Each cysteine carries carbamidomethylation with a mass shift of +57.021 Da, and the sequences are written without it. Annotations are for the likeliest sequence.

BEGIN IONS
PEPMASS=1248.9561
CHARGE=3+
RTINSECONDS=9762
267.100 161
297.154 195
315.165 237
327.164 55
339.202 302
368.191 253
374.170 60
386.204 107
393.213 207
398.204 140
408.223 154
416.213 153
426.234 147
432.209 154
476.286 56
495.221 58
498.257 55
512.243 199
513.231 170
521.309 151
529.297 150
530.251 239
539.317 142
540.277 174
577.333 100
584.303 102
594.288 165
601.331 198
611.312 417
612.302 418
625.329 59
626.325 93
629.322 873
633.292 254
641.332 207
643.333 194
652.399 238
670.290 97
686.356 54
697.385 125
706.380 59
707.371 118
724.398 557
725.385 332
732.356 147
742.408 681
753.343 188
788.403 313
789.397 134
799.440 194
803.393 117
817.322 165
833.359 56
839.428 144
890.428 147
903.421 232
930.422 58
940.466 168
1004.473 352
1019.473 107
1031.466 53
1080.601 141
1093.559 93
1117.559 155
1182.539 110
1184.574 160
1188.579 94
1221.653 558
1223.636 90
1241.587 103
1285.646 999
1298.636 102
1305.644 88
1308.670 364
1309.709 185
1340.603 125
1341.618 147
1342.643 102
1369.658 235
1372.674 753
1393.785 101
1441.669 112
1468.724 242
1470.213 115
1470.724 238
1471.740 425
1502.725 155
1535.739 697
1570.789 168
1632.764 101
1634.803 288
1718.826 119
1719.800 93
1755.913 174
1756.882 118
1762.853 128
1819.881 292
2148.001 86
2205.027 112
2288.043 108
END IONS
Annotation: 393.21 (y(3)) | 540.28 (y(4)) | 641.33 (y(5)) | 788.40 (y(6)) | 903.42 (y(7)) | 1004.47 (y(8)) | 1117.56 (y(9)) | 1188.58 (y(10)) | 1285.65 (y(11)) | 643.33 (y(11)(2+)) | 1372.67 (y(12)) | 1535.74 (y(13)) | 1634.80 (y(14)) | 1762.85 (y(16)) | 1819.88 (y(17)) | 2148.00 (y(20)) | 2205.03 (y(21)) | 315.17 (b(3)) | 386.20 (b(4)) | 530.25 (b(6)) | 629.32 (b(7)) | 742.41 (b(8)) | 1080.60 (b(11)) | 1393.79 (b(14)) | 476.29 (y(4)-CH4SO) | 577.33 (y(5)-CH4SO) | 839.43 (y(7)-CH4SO) | 1221.65 (y(11)-CH4SO) | 1308.67 (y(12)-CH4SO) | 1471.74 (y(13)-CH4SO) | 297.15 (b(3)-H2O) | 368.19 (b(4)-H2O) | 512.24 (b(6)-H2O) | 513.23 (b(6)-NH3) | 611.31 (b(7)-H2O) | 612.30 (b(7)-NH3) | 724.40 (b(8)-H2O) | 725.39 (b(8)-NH3) | 601.33 (a(7)) | 339.20 (int(IPQ)) | 426.23 (int(PQIS)) | 498.26 (int(PALTD)) | 539.32 (int(PQISL)) | 652.40 (int(PQISLI))
What it could be:
- NVTASGVIPQISLIM[Oxidation]GPCAGGAVYSPALTDFTFM[Oxidation]VK (prob. 99%)
PTMs: oxidation on M15 and oxidation on M34
Precursor error: -4.0 ppm
Share of listed intensity explained: 64%
Cleavages seen: 23 of 35
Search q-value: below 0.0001
Measured neutral mass: 3743.846 Da

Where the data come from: Sample: Mus musculus. Sample conditions: treatment: proximity labeling with Lamp1 bait. Proteins were digested with trypsin. Recorded with HCD fragmentation (instrument: Q Exactive).